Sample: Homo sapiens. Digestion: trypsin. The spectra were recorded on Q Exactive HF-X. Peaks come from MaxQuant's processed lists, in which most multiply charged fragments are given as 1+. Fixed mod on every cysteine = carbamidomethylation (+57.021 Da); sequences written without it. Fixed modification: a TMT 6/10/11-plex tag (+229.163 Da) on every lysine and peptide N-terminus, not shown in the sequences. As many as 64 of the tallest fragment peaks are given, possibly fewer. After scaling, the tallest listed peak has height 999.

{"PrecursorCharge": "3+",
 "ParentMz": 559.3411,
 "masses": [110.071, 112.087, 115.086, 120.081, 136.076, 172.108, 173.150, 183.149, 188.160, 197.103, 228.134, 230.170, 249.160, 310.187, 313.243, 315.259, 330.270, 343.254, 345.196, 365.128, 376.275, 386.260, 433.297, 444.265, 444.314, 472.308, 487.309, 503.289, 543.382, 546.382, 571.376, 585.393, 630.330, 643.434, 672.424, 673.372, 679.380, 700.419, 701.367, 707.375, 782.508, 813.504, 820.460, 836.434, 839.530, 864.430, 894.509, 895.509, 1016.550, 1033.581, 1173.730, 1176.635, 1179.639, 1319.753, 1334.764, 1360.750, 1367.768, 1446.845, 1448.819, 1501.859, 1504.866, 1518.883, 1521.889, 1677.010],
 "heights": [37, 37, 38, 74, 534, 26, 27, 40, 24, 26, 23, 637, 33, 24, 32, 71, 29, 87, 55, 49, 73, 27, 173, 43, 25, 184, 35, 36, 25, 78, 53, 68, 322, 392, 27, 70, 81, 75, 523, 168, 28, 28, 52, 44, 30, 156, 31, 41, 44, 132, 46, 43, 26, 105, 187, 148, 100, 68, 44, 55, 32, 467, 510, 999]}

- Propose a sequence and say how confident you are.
  ICGFLGRPLGK (prob. 99%)

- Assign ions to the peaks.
  y1 376.275; y2 433.297; y3 546.382; y4 643.434; y9 1173.730; b1 343.254; b2 503.289; b4 707.375; b5 820.460; b7 1033.581; y5-NH3 782.508; y6-NH3 839.530; b7-NH3 1016.550; a1 315.259; a4 679.380; R-NH3 immonium 112.087; F immonium 120.081; cleaved tag 230.170

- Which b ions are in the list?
  b1, b2, b4, b5 and b7.

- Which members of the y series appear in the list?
  y1, y2, y3, y4 and y9.

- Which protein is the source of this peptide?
  Sulfotransferase 2B1 (SULT2B1, O00204), residues 224 to 234.

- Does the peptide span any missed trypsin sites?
  No.